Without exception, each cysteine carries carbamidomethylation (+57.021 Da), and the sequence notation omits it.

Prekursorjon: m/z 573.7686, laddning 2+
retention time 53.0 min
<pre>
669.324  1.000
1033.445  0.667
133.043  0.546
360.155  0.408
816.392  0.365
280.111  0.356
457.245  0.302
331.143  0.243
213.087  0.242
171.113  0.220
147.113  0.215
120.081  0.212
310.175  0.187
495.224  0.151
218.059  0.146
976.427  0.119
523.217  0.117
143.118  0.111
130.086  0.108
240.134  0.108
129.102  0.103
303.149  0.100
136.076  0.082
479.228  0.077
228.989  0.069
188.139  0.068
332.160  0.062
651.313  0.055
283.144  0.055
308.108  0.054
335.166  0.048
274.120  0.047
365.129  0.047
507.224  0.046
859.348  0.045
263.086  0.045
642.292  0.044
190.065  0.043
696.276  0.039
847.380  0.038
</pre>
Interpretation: IGCFPDFYK
Chance of being right: 99%
Precursor mass error: +0.9 ppm
Explained intensity: 88%
Bonds covered: 7 of 8
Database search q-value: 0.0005
Measured neutral mass: 1145.523 Da
Marked peaks:
<pre>
669.324  1.000 y(5)
1033.445  0.667 y(8)
133.043  0.546 immonium C(cam)
360.155  0.408 int(FPD)
816.392  0.365 y(6)
280.111  0.356 int(CF-28)
457.245  0.302 y(3)
331.143  0.243 b(3)
213.087  0.242 int(PD)
171.113  0.220 b(2)
147.113  0.215 y(1)
120.081  0.212 immonium F
310.175  0.187 y(2)
495.224  0.151 n/a
218.059  0.146 int(GC)
976.427  0.119 y(7)
523.217  0.117 int(PDFY)
143.118  0.111 a(2)
130.086  0.108 y(1)-17
240.134  0.108 n/a
129.102  0.103 y(1)-18
303.149  0.100 a(3)
136.076  0.082 immonium Y
479.228  0.077 n/a
228.989  0.069 n/a
188.139  0.068 n/a
332.160  0.062 n/a
651.313  0.055 y(5)-18
283.144  0.055 n/a
308.108  0.054 int(CF)
335.166  0.048 y(5)^2
274.120  0.047 n/a
365.129  0.047 int(GCF)
507.224  0.046 int(FPDF)
859.348  0.045 n/a
263.086  0.045 n/a
642.292  0.044 n/a
190.065  0.043 int(GC-28)
696.276  0.039 n/a
847.380  0.038 n/a
</pre>

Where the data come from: Conditions of this sample: organism: Metallosphaera javensis; material: whole cells; treatment: none (host monoculture). The peptides come from proteins digested with trypsin. The fragmentation method was HCD, and the measurements were made on Orbitrap Exploris 480.